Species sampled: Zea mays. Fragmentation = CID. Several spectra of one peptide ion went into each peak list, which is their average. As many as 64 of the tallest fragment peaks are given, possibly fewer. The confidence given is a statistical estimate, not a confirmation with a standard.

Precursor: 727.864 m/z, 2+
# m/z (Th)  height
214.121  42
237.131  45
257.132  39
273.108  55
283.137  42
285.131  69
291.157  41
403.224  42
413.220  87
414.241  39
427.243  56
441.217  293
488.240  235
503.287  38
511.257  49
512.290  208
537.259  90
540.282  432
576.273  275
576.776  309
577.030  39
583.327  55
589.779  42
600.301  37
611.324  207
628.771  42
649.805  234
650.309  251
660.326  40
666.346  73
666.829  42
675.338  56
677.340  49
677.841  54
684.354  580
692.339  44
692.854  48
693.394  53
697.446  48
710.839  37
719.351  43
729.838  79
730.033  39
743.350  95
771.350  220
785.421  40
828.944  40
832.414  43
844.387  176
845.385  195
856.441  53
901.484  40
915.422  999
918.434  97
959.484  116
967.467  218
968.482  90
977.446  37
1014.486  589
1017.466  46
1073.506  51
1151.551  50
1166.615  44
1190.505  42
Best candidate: GVFHVAC[+57.0215]PVPTDR
Confidence: 0.99
Modifications: carbamidomethylation on C7
Calculated mass: 1453.7136 Da
Intensity explained: 74%
Order not fixed by the main ion series: G1-V2, P8-V9, P10-R13
Peak assignments:
  488.24 y4
  684.35 y6 +PV
  844.39 y7 +C[+57.0215]
  915.42 y8 +A
  1014.49 y9 +V
  1151.55 y10 +H
  576.27 y10++
  649.81 y11++ +F
  441.22 b4
  540.28 b5 +V
  611.32 b6 +A
  771.35 b7 +C[+57.0215]
  967.47 b9 +PV
  666.35 y6-H2O
  413.22 a4
  512.29 a5
  583.33 a6
  743.35 a7
  719.35 p-NH3++
  237.13 internal HV
  257.13 internal FH-CO
  285.13 internal FH
  576.78 y10++ isotope
  650.31 y11++ isotope
  968.48 b9 isotope